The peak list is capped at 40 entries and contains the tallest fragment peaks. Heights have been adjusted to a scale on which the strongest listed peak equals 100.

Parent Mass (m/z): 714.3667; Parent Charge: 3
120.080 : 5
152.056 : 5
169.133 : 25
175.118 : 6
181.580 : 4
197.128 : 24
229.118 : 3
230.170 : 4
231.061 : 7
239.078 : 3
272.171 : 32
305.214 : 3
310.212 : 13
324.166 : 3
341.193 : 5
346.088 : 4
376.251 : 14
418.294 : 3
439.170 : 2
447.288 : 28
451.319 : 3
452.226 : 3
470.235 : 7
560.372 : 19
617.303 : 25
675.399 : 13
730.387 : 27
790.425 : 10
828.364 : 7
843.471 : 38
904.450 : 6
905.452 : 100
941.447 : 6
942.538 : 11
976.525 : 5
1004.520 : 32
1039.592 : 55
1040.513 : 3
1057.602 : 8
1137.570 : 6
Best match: [TMTpro]-AALDDDVPVLLFES[Phospho]PR
P(correct): 99%
Next best: none
Modified residues: a TMTpro tag on the N-terminus and phosphorylation on S14
Formula: C87[13C]7H151N20[15N]2O32P
Error: +0.2 ppm
Intensity explained: 93%
Backbone bonds with an ion: 13 of 15
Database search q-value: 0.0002
Source protein: Microcephalin (Mcph1, Q7TT79)
Protein's organism: Mus musculus
Precursor neutral mass: 2140.078 Da
Peak identities:
120.080 : 5 Imm-F
152.056 : 5 ?
169.133 : 25 VP-28 internal
175.118 : 6 y1
181.580 : 4 ?
197.128 : 24 VP internal
229.118 : 3 LD internal
230.170 : 4 ?
231.061 : 7 DD internal
239.078 : 3 ?
272.171 : 32 y2
305.214 : 3 whole tag
310.212 : 13 PVL internal
324.166 : 3 ?
341.193 : 5 y3-98
346.088 : 4 DDD internal
376.251 : 14 b1
418.294 : 3 ?
439.170 : 2 y3
447.288 : 28 b2
451.319 : 3 ?
452.226 : 3 ?
470.235 : 7 y4-98
560.372 : 19 b3
617.303 : 25 y5-98
675.399 : 13 b4
730.387 : 27 y6-98
790.425 : 10 b5
828.364 : 7 y6
843.471 : 38 y7-98
904.450 : 6 ?
905.452 : 100 b6
941.447 : 6 y7
942.538 : 11 y8-98
976.525 : 5 a7
1004.520 : 32 b7
1039.592 : 55 y9-98
1040.513 : 3 y8
1057.602 : 8 ?
1137.570 : 6 y9

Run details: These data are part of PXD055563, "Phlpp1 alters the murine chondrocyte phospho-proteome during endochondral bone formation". Species sampled: Mus musculus. Digestion protease: trypsin. Instrument: Orbitrap Fusion Lumos.